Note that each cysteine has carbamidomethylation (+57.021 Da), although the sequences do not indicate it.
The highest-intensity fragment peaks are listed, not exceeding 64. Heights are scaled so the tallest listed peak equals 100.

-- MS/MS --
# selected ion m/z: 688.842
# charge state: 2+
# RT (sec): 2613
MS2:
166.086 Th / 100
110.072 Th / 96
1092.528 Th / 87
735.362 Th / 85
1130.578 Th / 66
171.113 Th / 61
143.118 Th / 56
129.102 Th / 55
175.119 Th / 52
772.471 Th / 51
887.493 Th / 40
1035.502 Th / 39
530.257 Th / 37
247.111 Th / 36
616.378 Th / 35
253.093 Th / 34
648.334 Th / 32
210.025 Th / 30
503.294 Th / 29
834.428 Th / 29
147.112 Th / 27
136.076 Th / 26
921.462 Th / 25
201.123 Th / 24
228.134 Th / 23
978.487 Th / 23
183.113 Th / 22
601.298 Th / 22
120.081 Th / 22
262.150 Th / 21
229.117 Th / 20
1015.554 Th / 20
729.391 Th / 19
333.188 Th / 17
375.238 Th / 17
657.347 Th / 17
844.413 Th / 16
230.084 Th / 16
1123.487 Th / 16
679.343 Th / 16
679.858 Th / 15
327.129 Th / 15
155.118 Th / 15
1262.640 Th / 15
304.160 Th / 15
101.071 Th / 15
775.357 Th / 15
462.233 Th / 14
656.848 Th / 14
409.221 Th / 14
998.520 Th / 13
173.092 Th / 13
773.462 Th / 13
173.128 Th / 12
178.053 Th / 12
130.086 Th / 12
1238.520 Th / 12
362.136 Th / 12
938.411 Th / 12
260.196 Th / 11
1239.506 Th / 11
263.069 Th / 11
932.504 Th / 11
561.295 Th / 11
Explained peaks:
175.119,y1
262.150,y2
375.238,y3
503.294,y4
616.378,y5
772.471,y7
887.493,y8
1015.554,y9
1130.578,y10
247.111,b2
362.136,b3
998.520,y9-17
183.113,b2-64
656.848,parent-64^2
101.071,Q immonium
657.347,parent-64^2 M+1
Putative IDs:
1. VM[Oxidation]DQDGVIQLSR, 0.90
Elemental formula: C56H97N17O21S
Calculated mass: 1375.6766 Da
Bond coverage: 9 of 11
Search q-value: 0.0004
Probable second peptide in the scan: IGLGGGSVSSVETGR, 2+, precursor 688.36. Ions: b2 171.113, y3 333.188, y4 462.233, y5 561.295, y6 648.334, y7 735.362, y8 834.428, y9 921.462, y10 978.487, y11 1035.502, y12 1092.528, y14 1262.640

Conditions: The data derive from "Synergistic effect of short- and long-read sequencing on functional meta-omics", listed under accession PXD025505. Sample conditions: organism: human gut metagenome; material: feces; clinical group: healthy; extract: protein fraction from sequential DNA/RNA/protein extraction, in-gel tryptic digest. Enzyme used for proteolysis: trypsin. Tandem mass spectra were obtained on Q Exactive HF.